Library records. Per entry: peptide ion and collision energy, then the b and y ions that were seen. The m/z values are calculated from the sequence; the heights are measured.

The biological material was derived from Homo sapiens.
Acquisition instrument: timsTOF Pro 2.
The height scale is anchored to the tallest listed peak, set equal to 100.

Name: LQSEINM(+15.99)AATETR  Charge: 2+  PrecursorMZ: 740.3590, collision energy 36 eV
242.1499	96	b2
276.1666	92	y2
458.2245	73	b4
506.2569	56	y4
571.3086	50	b5
577.2940	82	y5
648.3311	100	y6
685.3515	16	b6
795.3665	17	y7
832.3869	39	b7
903.4241	54	b8
909.4095	53	y8
974.4612	78	b9
1022.4935	36	y9
1075.5088	15	b10
1151.5361	42	y10
1238.5681	61	y11

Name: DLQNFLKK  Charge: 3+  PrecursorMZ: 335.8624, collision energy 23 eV
275.2078	32	y2
325.2052	73	y5(2+)
388.2918	37	y3
389.2345	91	y6(2+)
535.3602	100	y4
649.4032	90	y5
777.4617	33	y6

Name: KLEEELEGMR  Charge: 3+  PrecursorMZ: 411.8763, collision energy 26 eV
242.1863	66	b2
363.1809	100	y3
371.2289	21	b3
492.2235	92	y4
500.2715	28	b4
605.3076	25	y5
629.3141	56	b5
742.3981	15	b6

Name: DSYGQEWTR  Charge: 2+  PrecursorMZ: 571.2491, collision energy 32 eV
276.1666	11	y2
366.1296	6	b3
423.1510	6	b4
462.2459	22	y3
551.2096	14	b5
591.2885	37	y4
680.2522	5	b6
719.3471	34	y5
776.3686	100	y6
866.3315	8	b7
939.4319	22	y7
967.3792	7	b8
1026.4640	7	y8

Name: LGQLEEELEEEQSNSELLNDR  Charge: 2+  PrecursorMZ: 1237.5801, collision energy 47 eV
299.1714	52	b3
404.1888	76	y3
412.2554	76	b4
517.2729	59	y4
541.2980	60	b5
630.3569	51	y5
799.3832	41	b7
846.4316	32	y7
912.4673	41	b8
960.4745	100	y8
1041.5099	30	b9
1047.5065	58	y9
1170.5525	35	b10
1175.5651	52	y10
1299.5951	41	b11
1304.6077	70	y11
1427.6537	50	b12
1433.6503	32	y12
1675.7770	25	y14

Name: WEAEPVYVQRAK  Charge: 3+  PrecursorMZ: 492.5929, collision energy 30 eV
301.1927	27	y5(2+)
374.2510	15	y3
382.7243	26	y6(2+)
480.7849	23	y8(2+)
502.3096	8	y4
516.2089	13	b4
545.3062	14	y9(2+)
580.8248	21	y10(2+)
601.3780	71	y5
613.2617	15	b5
712.3301	16	b6
764.4413	100	y6
863.5098	41	y7
875.3934	17	b7
960.5625	31	y8

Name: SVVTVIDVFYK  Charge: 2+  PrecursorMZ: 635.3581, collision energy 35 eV
286.1761	28	b3
310.1761	70	y2
387.2238	39	b4
457.2445	41	y3
486.2922	40	b5
556.3130	75	y4
599.3763	38	b6
671.3399	50	y5
784.4240	85	y6
883.4924	69	y7
984.5400	100	y8
1083.6085	98	y9

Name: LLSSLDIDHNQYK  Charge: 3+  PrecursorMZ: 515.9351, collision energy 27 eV
227.1754	49	b2
401.2395	39	b4
402.6854	44	y6(2+)
459.2274	22	y7(2+)
552.2776	41	y4
573.2829	48	y9(2+)
616.7990	62	y10(2+)
660.3149	100	y11(2+)
689.3365	50	y5
716.8570	55	y12(2+)
804.3635	43	y6
917.4476	17	y7
1032.4745	32	y8
1145.5586	18	y9
1232.5906	13	y10

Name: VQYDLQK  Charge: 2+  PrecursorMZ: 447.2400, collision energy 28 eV
275.1714	15	y2
388.2554	43	y3
391.1976	9	b3
503.2824	36	y4
506.2245	9	b4
619.3086	9	b5
666.3457	100	y5
794.4043	67	y6